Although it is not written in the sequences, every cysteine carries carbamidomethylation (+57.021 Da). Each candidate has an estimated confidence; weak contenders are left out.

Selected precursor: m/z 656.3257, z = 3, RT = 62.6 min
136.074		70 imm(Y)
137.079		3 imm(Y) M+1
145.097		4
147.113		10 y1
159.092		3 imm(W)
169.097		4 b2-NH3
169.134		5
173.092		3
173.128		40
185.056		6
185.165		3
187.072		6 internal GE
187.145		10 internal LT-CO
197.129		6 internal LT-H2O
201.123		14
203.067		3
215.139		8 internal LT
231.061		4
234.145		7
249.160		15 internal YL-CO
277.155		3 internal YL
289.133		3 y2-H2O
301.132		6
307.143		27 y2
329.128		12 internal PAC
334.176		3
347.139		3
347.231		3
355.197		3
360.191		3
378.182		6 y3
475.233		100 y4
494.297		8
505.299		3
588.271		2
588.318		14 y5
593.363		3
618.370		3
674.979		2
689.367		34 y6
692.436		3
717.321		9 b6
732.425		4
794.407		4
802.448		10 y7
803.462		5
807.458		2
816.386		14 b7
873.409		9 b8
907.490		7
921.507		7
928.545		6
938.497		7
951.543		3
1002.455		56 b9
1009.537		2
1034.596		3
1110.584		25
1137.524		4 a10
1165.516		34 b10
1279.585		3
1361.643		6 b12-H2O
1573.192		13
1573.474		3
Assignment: KGWTDEVGEYLTLPACK
Confidence: high
PTMs: only the fixed ones
Formula: C88H135N21O28S
Backbone bonds with an ion: 11 of 16
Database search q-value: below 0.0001
Protein: acid phosphatase (G4VLJ3)
Protein positions: 355-371
Taxon: Schistosoma mansoni
Neutral mass: 1965.955 Da
Probable co-eluting peptide: TVTAMDVVYALK, 2+, precursor 655.86. Ions: b2 201.12, y4 494.30, y5 593.36, y6 692.44, y7 807.46, y8 938.50, y9 1009.54, y10 1110.58

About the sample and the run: Sampled organism(s): Schistosoma mansoni. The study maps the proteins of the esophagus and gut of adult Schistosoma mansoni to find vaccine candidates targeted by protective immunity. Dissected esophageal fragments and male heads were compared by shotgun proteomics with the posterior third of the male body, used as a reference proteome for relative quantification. The sample: material: esophageal fragment; time: adult, 45 days after mouse infection. The peptides result from digestion with trypsin.